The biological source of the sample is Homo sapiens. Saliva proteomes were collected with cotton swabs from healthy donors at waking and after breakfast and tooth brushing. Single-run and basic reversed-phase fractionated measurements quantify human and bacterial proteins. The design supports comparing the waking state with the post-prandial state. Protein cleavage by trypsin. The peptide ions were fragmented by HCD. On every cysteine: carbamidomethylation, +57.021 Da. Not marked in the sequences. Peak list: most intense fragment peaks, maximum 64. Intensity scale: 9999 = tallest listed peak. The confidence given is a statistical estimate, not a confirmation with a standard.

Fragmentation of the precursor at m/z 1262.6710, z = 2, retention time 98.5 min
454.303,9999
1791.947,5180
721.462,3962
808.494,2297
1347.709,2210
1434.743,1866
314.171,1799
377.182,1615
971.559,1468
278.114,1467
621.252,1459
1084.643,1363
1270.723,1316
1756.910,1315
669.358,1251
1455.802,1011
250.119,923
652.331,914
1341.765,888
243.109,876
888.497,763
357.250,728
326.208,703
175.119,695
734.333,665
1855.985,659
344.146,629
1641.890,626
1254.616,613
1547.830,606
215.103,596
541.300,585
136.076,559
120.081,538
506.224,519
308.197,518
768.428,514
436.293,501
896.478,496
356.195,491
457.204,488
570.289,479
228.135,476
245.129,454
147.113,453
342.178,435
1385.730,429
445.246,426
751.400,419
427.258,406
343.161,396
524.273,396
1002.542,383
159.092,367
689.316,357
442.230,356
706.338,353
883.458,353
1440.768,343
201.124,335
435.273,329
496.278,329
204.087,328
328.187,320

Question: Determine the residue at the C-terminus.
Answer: Lysine, K.

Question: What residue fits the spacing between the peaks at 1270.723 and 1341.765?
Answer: The gap comes to 71.042. The residue that fits is alanine (A), residue mass 71.037.

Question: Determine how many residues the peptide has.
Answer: 22 residues.

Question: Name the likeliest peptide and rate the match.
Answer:
#1 VDVLNQVDWNAWLYSPGLPPIK (confidence 99%)

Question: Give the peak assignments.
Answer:
* 147.11 = y1
* 357.25 = y3
* 454.30 = y4
* 721.46 = y7
* 808.49 = y8
* 971.56 = y9
* 1084.64 = y10
* 1270.72 = y11
* 1341.77 = y12
* 1455.80 = y13
* 1641.89 = y14
* 1756.91 = y15
* 1855.99 = y16
* 215.10 = b2
* 314.17 = b3
* 427.26 = b4
* 541.30 = b5
* 669.36 = b6
* 768.43 = b7
* 883.46 = b8
* 1254.62 = b11
* 436.29 = y4-H2O
* 524.27 = b5-NH3
* 652.33 = b6-NH3
* 751.40 = b7-NH3
* 228.14 = internal-LN
* 243.11 = internal-NQ
* 308.20 = internal-LPP
* 328.19 = internal-DVL
* 342.18 = internal-NQV
* 343.16 = internal-QVD
* 356.20 = internal-LNQ
* 442.23 = internal-DVLN
* 457.20 = internal-NQVD
* 136.08 = Imm-Y
* 159.09 = Imm-W